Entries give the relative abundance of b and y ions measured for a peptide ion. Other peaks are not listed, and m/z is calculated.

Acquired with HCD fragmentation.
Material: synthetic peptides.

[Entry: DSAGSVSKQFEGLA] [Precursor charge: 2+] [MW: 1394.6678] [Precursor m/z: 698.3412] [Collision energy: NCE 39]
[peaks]
1193.543  13% "b12"
1007.479  11% "b10"
879.457  17% "y8"
860.411  53% "b9"
792.425  11% "y7"
732.352  9% "b8"
604.257  11% "b7"
533.282  9% "y10++"
517.225  17% "b6"
418.157  34% "b5"
331.125  49% "b4"
274.103  19% "b3"
260.160  9% "y3"
203.139  60% "y2"
203.066  100% "b2"

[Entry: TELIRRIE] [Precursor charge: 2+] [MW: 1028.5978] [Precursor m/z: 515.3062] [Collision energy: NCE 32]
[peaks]
799.515  2% "y6"
686.431  2% "y5"
613.367  6% "b5"
573.347  2% "y4"
464.782  11% "y7++"
457.266  2% "b4"
441.780  17% "b7++"
417.246  16% "y3"
400.261  100% "y6++"
385.238  55% "b6++"
344.182  20% "b3"
343.719  4% "y5++"
287.177  2% "y4++"
261.145  5% "y2"
231.098  79% "b2"
148.060  9% "y1"

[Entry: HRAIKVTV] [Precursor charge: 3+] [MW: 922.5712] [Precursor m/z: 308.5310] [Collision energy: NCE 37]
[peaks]
606.383  44% "b5"
478.288  59% "b4"
365.204  55% "b3"
353.230  8% "b6++"
303.695  38% "b5++"
294.167  58% "b2"
239.648  12% "b4++"
219.134  11% "y2"
183.106  20% "b3++"
147.587  36% "b2++"
118.086  36% "y1"
110.071  100% "imm. H"

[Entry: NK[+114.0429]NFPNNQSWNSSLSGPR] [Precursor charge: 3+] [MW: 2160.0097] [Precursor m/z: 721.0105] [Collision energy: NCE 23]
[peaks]
1218.586  4% "y11"
1158.529  17% "b9"
1090.528  53% "y10"
1071.497  13% "b8"
1003.496  50% "y9"
945.430  4% "b16++"
943.438  11% "b7"
902.922  10% "y16++"
845.900  14% "y15++"
829.395  14% "b6"
817.416  100% "y8"
773.345  15% "b12++"
772.366  80% "y14++"
729.829  8% "b11++"
715.352  82% "b5"
703.373  58% "y7"
672.808  12% "b10++"
666.818  7% "y12++"
618.299  51% "b4"
616.341  35% "y6"
609.797  6% "y11++"
579.768  26% "b9++"
545.767  3% "y10++"
536.252  32% "b8++"
502.251  13% "y9++"
472.223  16% "b7++"
471.231  14% "b3"
416.225  29% "y4"
409.212  3% "y8++"
357.188  21% "b2"
329.193  23% "y3"
272.172  5% "y2"
175.119  3% "y1"